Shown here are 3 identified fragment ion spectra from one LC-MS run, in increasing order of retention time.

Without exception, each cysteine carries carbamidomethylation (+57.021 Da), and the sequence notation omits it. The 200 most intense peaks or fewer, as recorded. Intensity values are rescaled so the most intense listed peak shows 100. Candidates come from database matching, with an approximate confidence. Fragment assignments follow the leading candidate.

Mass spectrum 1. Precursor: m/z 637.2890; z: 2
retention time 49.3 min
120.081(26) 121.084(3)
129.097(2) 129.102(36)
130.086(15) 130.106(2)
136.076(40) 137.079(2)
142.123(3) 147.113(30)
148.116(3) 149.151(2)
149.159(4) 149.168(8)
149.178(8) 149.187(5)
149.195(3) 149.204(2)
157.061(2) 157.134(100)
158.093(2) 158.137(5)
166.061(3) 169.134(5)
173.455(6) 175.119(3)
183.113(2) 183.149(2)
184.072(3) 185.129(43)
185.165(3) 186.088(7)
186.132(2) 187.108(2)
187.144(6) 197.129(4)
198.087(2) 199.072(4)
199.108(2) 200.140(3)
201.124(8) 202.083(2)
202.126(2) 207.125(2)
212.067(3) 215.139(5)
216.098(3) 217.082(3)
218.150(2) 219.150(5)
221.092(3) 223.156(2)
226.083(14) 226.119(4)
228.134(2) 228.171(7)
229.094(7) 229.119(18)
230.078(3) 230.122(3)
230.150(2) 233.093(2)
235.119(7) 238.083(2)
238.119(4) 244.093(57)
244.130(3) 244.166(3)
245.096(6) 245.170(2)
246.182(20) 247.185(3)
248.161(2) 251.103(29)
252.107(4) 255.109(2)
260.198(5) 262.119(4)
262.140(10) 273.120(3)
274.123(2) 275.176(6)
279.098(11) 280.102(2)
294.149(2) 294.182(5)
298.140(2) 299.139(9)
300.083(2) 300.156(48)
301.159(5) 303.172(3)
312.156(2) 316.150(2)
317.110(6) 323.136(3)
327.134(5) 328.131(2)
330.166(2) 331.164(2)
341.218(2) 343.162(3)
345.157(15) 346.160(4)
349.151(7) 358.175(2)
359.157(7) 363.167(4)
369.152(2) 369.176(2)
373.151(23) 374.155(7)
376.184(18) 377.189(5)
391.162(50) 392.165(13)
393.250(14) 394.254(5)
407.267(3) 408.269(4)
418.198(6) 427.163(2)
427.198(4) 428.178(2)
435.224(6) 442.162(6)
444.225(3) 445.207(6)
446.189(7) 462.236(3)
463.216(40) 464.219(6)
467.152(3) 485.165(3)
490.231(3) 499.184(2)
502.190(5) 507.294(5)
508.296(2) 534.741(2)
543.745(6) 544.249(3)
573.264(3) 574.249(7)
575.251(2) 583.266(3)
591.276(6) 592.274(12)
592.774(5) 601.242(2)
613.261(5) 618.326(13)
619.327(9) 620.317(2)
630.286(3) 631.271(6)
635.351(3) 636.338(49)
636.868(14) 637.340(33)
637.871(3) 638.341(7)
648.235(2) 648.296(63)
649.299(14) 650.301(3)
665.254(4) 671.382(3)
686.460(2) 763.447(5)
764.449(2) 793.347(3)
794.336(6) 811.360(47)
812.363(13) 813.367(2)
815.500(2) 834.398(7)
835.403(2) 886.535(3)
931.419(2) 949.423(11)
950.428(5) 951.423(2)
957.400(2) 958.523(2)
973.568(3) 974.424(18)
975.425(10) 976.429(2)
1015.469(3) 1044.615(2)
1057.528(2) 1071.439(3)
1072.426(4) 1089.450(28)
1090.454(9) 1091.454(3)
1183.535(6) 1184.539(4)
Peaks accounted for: 147.113 y1 +K, 262.140 y2 +D, 376.184 y3 +N, 591.276 y5 +QS, 648.296 y6 +G, 974.424 y8 +YY, 1089.450 y9 +D, 185.129 b2 +AL, 300.156 b3 +D, 463.216 b4 +Y, 811.360 b7 +YGQ, 129.102 y1-H2O, 130.086 y1-NH3, 244.130 y2-H2O, 358.175 y3-H2O, 359.157 y3-NH3, 446.189 y4-NH3, 573.264 y5-H2O, 574.249 y5-NH3, 630.286 y6-H2O, 631.271 y6-NH3, 957.400 y8-NH3, 1071.439 y9-H2O, 1072.426 y9-NH3, 445.207 b4-H2O, 793.347 b7-H2O, 794.336 b7-NH3, 157.134 a2, 435.224 a4, 158.093 internal-GQ-CO, 184.072 internal-SN-H2O, 186.088 internal-GQ, 198.087 internal-QS-H2O, 201.124 internal-LD-CO, 202.083 internal-SN, 216.098 internal-QS, 221.092 internal-YG, 229.119 internal-LD, 230.078 internal-ND, 251.103 internal-DY-CO, 255.109 internal-GQS-H2O, 273.120 internal-GQS, 279.098 internal-DY, 299.139 internal-YY-CO, 317.110 internal-SND, 327.134 internal-YY, 349.151 internal-YGQ, 442.162 internal-DYY, 499.184 internal-DYYG, 136.076 Y immonium, 130.106 y1-H2O M+1, 137.079 Y immonium M+1, 148.116 y1 M+1, 158.137 a2 M+1, 186.132 b2 M+1, 202.126 internal-LD-CO M+1, 230.122 internal-LD M+1, 252.107 internal-DY-CO M+1, 280.102 internal-DY M+1, 301.159 b3 M+1, 377.189 y3 M+1, 464.219 b4 M+1, 575.251 y5-NH3 M+1, 649.299 y6 M+1, 650.301 y6 M+2, 812.363 b7 M+1, 813.367 b7 M+2, 975.425 y8 M+1, 976.429 y8 M+2, 1090.454 y9 M+1, 1091.454 y9 M+2
Candidate peptides:
#1 ALDYYGQSNDK: confident, 99%
Taxon: Fusobacterium nucleatum

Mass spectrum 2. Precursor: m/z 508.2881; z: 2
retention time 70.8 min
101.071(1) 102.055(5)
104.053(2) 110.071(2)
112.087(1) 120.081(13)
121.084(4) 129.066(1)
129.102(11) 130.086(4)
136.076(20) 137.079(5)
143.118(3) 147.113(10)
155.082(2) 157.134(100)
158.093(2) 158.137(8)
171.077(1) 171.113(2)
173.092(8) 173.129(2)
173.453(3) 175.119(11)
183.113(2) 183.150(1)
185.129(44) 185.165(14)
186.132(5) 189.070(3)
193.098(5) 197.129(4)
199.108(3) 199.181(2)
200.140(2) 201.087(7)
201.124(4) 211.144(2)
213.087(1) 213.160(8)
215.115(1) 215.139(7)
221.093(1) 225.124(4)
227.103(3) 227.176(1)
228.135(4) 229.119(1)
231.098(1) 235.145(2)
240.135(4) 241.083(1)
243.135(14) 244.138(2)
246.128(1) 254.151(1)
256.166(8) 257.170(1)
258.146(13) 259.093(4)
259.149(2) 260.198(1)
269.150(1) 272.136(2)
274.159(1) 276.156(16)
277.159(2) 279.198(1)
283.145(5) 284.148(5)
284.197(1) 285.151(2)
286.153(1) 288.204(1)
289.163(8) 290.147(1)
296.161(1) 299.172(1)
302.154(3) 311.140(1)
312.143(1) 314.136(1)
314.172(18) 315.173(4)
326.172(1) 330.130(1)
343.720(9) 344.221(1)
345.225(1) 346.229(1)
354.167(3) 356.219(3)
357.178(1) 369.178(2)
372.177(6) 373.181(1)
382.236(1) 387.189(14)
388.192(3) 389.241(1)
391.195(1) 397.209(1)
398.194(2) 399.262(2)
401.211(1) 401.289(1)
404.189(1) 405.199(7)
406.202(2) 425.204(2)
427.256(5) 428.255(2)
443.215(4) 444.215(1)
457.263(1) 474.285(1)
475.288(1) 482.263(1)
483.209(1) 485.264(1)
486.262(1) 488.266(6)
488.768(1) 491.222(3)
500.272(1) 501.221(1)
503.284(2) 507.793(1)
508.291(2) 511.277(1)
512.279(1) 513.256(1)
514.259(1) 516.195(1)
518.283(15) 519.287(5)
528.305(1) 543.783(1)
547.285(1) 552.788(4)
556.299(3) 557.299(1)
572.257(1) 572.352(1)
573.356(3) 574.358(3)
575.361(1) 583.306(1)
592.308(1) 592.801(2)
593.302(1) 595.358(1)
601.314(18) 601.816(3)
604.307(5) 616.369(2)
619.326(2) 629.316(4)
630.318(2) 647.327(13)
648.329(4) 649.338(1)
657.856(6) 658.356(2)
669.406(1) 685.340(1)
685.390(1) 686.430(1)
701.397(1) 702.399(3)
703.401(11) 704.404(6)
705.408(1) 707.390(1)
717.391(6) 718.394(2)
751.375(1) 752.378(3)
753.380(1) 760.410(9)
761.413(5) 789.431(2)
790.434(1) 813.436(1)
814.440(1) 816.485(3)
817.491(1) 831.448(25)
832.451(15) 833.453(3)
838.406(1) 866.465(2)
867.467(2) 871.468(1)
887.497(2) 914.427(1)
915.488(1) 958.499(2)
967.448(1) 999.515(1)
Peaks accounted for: 147.113 y1 +K, 276.156 y2 +E, 405.199 y3 +E, 518.283 y4 +L, 647.327 y5 +E, 760.410 y6 +L, 831.448 y7 +A, 185.129 b2 +AI, 256.166 b3 +A, 129.102 y1-H2O, 130.086 y1-NH3, 258.146 y2-H2O, 387.189 y3-H2O, 500.272 y4-H2O, 629.316 y5-H2O, 813.436 y7-H2O, 157.134 a2, 508.291 p++, 215.139 internal-LE-CO, 225.124 internal-LE-H2O, 231.098 internal-EE-CO, 241.083 internal-EE-H2O, 243.135 internal-LE, 259.093 internal-EE, 296.161 internal-ALE-H2O, 314.172 internal-ALE, 354.167 internal-ELE-H2O, 356.219 internal-LEL, 372.177 internal-ELE, 427.256 internal-IALE, 485.264 internal-LELE, 501.221 internal-ELEE, 102.055 E immonium, 158.137 a2 M+1, 186.132 b2 M+1, 244.138 internal-LE M+1, 257.170 b3 M+1, 259.149 y2-H2O M+1, 277.159 y2 M+1, 315.173 internal-ALE M+1, 373.181 internal-ELE M+1, 388.192 y3-H2O M+1, 406.202 y3 M+1, 519.287 y4 M+1, 630.318 y5-H2O M+1, 648.329 y5 M+1, 649.338 y5 M+2, 761.413 y6 M+1, 814.440 y7-H2O M+1, 832.451 y7 M+1, 833.453 y7 M+2
Candidate peptides:
#1 AIALELEEK: confident, 99%
Taxon: Fusobacterium nucleatum

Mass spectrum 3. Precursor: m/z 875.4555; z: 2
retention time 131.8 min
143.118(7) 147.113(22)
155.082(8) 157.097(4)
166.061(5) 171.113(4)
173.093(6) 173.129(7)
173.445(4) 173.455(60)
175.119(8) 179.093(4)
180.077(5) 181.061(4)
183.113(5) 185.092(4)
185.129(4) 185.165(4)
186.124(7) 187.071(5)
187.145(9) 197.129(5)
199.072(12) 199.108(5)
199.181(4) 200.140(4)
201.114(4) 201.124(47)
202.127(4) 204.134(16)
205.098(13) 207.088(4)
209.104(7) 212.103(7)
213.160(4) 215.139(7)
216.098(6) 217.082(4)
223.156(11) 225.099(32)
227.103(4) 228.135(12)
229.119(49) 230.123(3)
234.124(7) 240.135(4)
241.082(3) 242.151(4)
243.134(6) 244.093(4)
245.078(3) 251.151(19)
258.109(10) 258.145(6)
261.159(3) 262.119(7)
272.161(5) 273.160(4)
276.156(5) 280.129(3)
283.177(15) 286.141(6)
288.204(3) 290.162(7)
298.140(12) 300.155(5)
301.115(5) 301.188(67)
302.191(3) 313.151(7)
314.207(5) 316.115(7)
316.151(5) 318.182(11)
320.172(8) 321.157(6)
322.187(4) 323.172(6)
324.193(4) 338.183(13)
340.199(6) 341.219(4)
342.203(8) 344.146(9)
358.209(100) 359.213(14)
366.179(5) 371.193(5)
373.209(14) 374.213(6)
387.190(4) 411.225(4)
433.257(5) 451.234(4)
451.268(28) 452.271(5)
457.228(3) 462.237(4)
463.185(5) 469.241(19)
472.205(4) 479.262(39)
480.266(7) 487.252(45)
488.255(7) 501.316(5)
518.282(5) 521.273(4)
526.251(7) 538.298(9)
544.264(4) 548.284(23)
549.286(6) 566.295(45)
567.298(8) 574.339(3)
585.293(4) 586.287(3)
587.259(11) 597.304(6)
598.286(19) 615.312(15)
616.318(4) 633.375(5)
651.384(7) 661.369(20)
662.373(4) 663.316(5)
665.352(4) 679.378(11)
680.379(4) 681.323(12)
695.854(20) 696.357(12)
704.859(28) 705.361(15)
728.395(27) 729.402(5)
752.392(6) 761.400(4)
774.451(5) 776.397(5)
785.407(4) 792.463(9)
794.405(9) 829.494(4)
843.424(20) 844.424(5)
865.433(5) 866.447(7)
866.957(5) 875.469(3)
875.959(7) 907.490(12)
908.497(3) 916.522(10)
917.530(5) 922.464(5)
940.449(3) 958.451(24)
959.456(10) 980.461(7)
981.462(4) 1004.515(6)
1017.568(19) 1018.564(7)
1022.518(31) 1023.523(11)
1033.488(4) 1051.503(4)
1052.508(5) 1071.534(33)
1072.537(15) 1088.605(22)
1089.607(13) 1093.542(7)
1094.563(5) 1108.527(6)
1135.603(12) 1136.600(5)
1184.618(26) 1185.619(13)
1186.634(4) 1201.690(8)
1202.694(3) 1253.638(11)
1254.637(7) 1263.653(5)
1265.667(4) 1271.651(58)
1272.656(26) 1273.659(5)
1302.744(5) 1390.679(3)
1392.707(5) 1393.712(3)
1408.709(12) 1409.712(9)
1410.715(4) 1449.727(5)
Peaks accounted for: 147.113 y1 +K, 204.134 y2 +G, 301.188 y3 +P, 358.209 y4 +G, 487.252 y5 +E, 615.312 y6 +Q, 728.395 y7 +L, 843.424 y8 +D, 958.451 y9 +D, 1071.534 y10 +L, 1184.618 y11 +L, 1271.651 y12 +S, 1408.709 y13 +H, 704.859 y13++, 761.400 y14++ +L, 229.119 b2 +DL, 342.203 b3 +L, 479.262 b4 +H, 566.295 b5 +S, 679.378 b6 +L, 792.463 b7 +L, 907.490 b8 +D, 1022.518 b9 +D, 1135.603 b10 +L, 1263.653 b11 +Q, 1392.707 b12 +E, 1449.727 b13 +G, 186.124 y2-H2O, 283.177 y3-H2O, 340.199 y4-H2O, 469.241 y5-H2O, 597.304 y6-H2O, 598.286 y6-NH3, 1253.638 y12-H2O, 695.854 y13-H2O++, 752.392 y14-H2O++, 324.193 b3-H2O, 548.284 b5-H2O, 661.369 b6-H2O, 774.451 b7-H2O, 1004.515 b9-H2O, 201.124 a2, 314.207 a3, 451.268 a4, 538.298 a5, 651.384 a6, 866.447 p-H2O++, 155.082 internal-GP, 187.071 internal-EG, 207.088 internal-HS-H2O, 212.103 internal-GPG, 223.156 internal-LH-CO, 225.099 internal-HS, 242.151 internal-LQ, 251.151 internal-LH, 258.109 internal-QE, 320.172 internal-LHS-H2O, 338.183 internal-LHS, 344.146 internal-LDD, 371.193 internal-LQE, 457.228 internal-LLDD, 472.205 internal-DDLQ, 202.127 a2 M+1, 230.123 b2 M+1, 302.191 y3 M+1, 359.213 y4 M+1, 452.271 a4 M+1, 480.266 b4 M+1, 488.255 y5 M+1, 549.286 b5-H2O M+1, 567.298 b5 M+1, 616.318 y6 M+1, 662.373 b6-H2O M+1, 680.379 b6 M+1, 696.357 y13-H2O++ M+1, 705.361 y13++ M+1, 729.402 y7 M+1, 844.424 y8 M+1, 866.957 p-H2O++ M+1, 908.497 b8 M+1, 959.456 y9 M+1, 1023.523 b9 M+1, 1072.537 y10 M+1, 1136.600 b10 M+1, 1185.619 y11 M+1, 1254.637 y12-H2O M+1, 1272.656 y12 M+1, 1273.659 y12 M+2, 1393.712 b12 M+1, 1409.712 y13 M+1, 1410.715 y13 M+2
Candidate peptides:
#1 DLLHSLLDDLQEGPGK: confident, 99%
Taxon: Fusobacterium nucleatum

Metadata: The sample material stems from Fusobacterium nucleatum subsp. nucleatum ATCC 23726. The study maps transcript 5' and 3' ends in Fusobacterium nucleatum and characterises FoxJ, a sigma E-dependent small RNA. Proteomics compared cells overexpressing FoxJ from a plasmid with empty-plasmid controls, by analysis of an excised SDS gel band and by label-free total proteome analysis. Experimental condition: strain: ATCC 23726; material: cells; genome: NZ_CP028109.1. Digestion: trypsin. Instrument: Orbitrap Fusion, HCD.